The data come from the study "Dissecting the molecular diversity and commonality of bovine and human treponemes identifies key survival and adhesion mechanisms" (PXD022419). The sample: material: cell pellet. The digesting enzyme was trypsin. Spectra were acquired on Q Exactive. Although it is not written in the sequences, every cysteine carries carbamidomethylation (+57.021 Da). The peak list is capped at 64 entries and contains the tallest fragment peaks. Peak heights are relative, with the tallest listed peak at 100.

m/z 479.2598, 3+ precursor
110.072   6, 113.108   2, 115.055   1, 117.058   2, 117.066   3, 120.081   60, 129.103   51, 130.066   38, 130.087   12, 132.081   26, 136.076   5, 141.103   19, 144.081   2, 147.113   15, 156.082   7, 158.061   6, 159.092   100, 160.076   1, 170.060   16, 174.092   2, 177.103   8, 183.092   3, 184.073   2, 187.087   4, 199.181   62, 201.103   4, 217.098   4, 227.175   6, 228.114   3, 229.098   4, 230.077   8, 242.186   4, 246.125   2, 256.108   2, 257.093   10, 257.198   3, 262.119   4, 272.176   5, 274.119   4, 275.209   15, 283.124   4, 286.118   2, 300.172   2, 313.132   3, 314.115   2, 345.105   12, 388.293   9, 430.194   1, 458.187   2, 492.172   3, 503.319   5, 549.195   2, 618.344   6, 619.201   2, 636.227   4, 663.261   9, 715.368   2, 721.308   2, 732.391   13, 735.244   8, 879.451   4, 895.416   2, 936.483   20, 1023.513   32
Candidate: IIWSGFNDDIKK (confident)
Molecular formula: C67H102N16O19
Theoretical neutral mass: 1434.7507 Da
Backbone bonds with an ion: 10 of 11
Observed mass: 1434.758 Da
Stretches of unproven order: none
Peak labels:
ion	m/z
y1	147.113
y2	275.209
y3	388.293
y4	503.319
y5	618.344
y6	732.391
y7	879.451
y8	936.483
y9	1023.513
b2	227.175
y1-H2O	129.103
y1-NH3	130.087
y2-H2O	257.198
y6-NH3	715.368
a2	199.181
ND internal	230.077
IK internal	242.186
WS-CO internal	246.125
WS-H2O internal	256.108
FN internal	262.119
IW-CO internal	272.176
WS internal	274.119
IW internal	300.172
NDD internal	345.105
NDDI internal	458.187
FNDD internal	492.172
imm. F	120.081
imm. W	159.092